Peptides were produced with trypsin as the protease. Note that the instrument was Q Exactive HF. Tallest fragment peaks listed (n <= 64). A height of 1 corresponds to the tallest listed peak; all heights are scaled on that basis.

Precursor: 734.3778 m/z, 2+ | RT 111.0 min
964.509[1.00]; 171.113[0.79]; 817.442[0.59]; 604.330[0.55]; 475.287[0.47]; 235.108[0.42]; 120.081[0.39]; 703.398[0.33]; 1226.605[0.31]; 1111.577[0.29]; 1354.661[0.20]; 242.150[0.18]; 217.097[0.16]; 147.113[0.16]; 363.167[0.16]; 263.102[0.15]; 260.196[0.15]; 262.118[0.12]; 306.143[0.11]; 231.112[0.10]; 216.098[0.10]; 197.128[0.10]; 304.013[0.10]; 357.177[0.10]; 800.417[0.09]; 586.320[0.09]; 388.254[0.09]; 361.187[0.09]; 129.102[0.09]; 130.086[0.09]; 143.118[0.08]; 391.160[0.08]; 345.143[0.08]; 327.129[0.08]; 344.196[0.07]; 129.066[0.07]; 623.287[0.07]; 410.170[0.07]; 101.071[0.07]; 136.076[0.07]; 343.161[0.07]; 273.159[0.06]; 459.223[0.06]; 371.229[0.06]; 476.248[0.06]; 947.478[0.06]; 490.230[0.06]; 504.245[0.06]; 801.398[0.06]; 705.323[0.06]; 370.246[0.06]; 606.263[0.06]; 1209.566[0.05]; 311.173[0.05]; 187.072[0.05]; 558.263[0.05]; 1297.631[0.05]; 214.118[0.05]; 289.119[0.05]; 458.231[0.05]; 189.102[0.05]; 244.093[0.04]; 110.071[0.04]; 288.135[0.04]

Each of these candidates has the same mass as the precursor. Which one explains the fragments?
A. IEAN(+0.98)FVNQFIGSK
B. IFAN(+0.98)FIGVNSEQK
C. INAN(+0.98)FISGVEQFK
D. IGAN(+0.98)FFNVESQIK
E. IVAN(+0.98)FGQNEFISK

Result: D, IGAN(+0.98)FFNVESQIK.

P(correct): 99%
Interpreted peaks: y1 = 147.113; y2 = 260.196; y3 = 388.254; y4 = 475.287; y5 = 604.330; y6 = 703.398; y7 = 817.442; y8 = 964.509; y9 = 1111.577; y10 = 1226.605; y11 = 1297.631; y12 = 1354.661; b2 = 171.113; b3 = 242.150; b4 = 357.177; b5 = 504.245; y1-H2O = 129.102; y1-NH3 = 130.086; y3-H2O = 370.246; y3-NH3 = 371.229; y5-H2O = 586.320; y7-NH3 = 800.417; y8-NH3 = 947.478; a2 = 143.118; a5 = 476.248; GA internal = 129.066; AN(+0.98) internal = 187.072; NV internal = 214.118; SQ internal = 216.098; N(+0.98)F-CO internal = 235.108; GAN(+0.98) internal = 244.093; FN internal = 262.118; N(+0.98)F internal = 263.102; ESQ-H2O internal = 327.129; NVE internal = 343.161; ESQ internal = 345.143; FNV internal = 361.187; GAN(+0.98)F internal = 391.160; N(+0.98)FF internal = 410.170; FNVE internal = 490.230; immonium Q = 101.071; immonium F = 120.081